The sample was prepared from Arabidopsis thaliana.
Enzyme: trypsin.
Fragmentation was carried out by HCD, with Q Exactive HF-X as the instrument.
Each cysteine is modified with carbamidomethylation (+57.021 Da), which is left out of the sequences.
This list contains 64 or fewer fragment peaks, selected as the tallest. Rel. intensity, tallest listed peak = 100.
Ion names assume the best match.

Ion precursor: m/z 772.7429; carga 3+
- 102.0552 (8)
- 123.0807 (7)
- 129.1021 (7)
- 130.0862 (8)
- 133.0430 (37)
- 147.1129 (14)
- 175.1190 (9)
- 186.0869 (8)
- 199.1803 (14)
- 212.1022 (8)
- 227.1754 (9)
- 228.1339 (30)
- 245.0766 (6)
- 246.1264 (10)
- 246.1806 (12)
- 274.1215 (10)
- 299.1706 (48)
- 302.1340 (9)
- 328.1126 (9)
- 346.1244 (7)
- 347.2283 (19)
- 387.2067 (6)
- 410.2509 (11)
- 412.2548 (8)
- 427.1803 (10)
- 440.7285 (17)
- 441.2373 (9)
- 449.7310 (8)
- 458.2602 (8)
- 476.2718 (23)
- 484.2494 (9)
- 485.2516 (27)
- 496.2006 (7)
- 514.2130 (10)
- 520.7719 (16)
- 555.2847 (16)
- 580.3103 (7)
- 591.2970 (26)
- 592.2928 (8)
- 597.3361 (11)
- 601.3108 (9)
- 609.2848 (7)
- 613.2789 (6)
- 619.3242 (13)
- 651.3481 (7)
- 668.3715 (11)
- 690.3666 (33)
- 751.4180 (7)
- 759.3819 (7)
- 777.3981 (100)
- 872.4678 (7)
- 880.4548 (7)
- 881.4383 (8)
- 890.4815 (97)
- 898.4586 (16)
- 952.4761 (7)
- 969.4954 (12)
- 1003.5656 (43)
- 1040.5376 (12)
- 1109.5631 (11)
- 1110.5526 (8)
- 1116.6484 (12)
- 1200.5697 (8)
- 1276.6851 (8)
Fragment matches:
mz,ion
147.1129,y1+ +K
246.1806,y2+ +V
347.2283,y3+ +T
476.2718,y4+ +E
591.2970,y5+ +D
690.3666,y6+ +V
777.3981,y7+ +S
890.4815,y8+ +L
1003.5656,y9+ +I
1116.6484,y10+ +L
1276.6851,y11+ +C
228.1339,b2+ +IN
299.1706,b3+ +A
412.2548,b4+ +I
597.3361,b6+ +NA
668.3715,b7+ +A
898.4586,b9+ +TE
969.4954,b10+ +A
1040.5376,b11+ +A
1200.5697,b12+ +C
129.1021,y1-H2O+
130.0862,y1-NH3+
458.2602,y4-H2O+
759.3819,y7-H2O+
872.4678,y8-H2O+
580.3103,b6-NH3+
651.3481,b7-NH3+
880.4548,b9-H2O+
881.4383,b9-NH3+
952.4761,b10-NH3+
186.0869,NA internal
199.1803,LI-CO internal
227.1754,LI internal
245.0766,DE internal
246.1264,CL-CO internal
274.1215,CL internal
302.1340,ATE internal
328.1126,DET-H2O internal
346.1244,DET internal
387.2067,CLI internal
102.0552,Imm-E
133.0430,Imm-C(cam)
Likeliest peptide: INAINAATEAACLILSVDETVK
Confidence: 99%
PTMs: only the fixed ones; Molecular formula: C99H170N26O35S; Bond coverage: 18 of 21; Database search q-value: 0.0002; Stretches of unproven order: I1-N2, N5-A6, T8-E9